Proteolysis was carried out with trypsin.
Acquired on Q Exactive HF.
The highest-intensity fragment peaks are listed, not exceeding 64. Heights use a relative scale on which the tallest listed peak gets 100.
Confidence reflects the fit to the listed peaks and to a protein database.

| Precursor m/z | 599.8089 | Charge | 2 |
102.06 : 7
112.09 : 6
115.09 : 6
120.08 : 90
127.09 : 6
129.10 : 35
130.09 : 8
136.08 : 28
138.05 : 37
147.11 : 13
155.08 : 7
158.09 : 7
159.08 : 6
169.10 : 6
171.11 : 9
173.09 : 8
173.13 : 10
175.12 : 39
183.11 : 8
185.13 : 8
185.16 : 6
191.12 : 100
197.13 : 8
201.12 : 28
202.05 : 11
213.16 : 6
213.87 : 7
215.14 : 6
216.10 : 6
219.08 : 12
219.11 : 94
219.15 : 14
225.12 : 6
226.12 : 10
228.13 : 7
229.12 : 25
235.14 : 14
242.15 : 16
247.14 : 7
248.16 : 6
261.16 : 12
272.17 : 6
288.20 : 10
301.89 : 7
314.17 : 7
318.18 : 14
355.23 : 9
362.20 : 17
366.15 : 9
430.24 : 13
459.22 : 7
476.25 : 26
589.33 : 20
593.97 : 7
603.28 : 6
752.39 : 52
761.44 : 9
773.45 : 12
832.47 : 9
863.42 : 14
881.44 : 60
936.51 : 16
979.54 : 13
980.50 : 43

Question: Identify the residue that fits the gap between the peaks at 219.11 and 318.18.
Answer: The spacing comes out at 99.07. That corresponds to valine (V), residue mass 99.07.

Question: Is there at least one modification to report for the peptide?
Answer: Modifications to report: none.

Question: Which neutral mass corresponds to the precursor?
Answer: Evaluating 2 × (m/z − 1.00728) gives 1197.603 Da.

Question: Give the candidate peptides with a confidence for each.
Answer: AFVEYLNTNK
Reliability: almost certain, 99%

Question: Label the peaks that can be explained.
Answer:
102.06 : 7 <imm E>
112.09 : 6 <unassigned>
115.09 : 6 <unassigned>
120.08 : 90 <imm F>
127.09 : 6 <unassigned>
129.10 : 35 <y1-18>
130.09 : 8 <y1-17>
136.08 : 28 <imm Y>
138.05 : 37 <unassigned>
147.11 : 13 <y1>
155.08 : 7 <unassigned>
158.09 : 7 <unassigned>
159.08 : 6 <unassigned>
169.10 : 6 <unassigned>
171.11 : 9 <unassigned>
173.09 : 8 <unassigned>
173.13 : 10 <unassigned>
175.12 : 39 <unassigned>
183.11 : 8 <unassigned>
185.13 : 8 <unassigned>
185.16 : 6 <unassigned>
191.12 : 100 <a2>
197.13 : 8 <unassigned>
201.12 : 28 <internal VE-28>
202.05 : 11 <unassigned>
213.16 : 6 <unassigned>
213.87 : 7 <unassigned>
215.14 : 6 <unassigned>
216.10 : 6 <internal NT>
219.08 : 12 <unassigned>
219.11 : 94 <b2>
219.15 : 14 <internal FV-28>
225.12 : 6 <unassigned>
226.12 : 10 <unassigned>
228.13 : 7 <internal LN>
229.12 : 25 <internal VE>
235.14 : 14 <unassigned>
242.15 : 16 <unassigned>
247.14 : 7 <internal FV>
248.16 : 6 <unassigned>
261.16 : 12 <y2>
272.17 : 6 <unassigned>
288.20 : 10 <unassigned>
301.89 : 7 <unassigned>
314.17 : 7 <unassigned>
318.18 : 14 <b3>
355.23 : 9 <unassigned>
362.20 : 17 <y3>
366.15 : 9 <unassigned>
430.24 : 13 <unassigned>
459.22 : 7 <y4-17>
476.25 : 26 <y4>
589.33 : 20 <y5>
593.97 : 7 <unassigned>
603.28 : 6 <unassigned>
752.39 : 52 <y6>
761.44 : 9 <unassigned>
773.45 : 12 <unassigned>
832.47 : 9 <unassigned>
863.42 : 14 <y7-18>
881.44 : 60 <y7>
936.51 : 16 <unassigned>
979.54 : 13 <unassigned>
980.50 : 43 <y8>

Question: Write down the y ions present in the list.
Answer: y1, y2, y3, y4, y5, y6, y7 and y8.

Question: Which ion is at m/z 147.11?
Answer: What appears at m/z 147.11 is y1, namely the last residue (K), charge 1+.

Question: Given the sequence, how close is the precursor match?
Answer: Theoretical m/z 599.8088; mass error +0.2 ppm.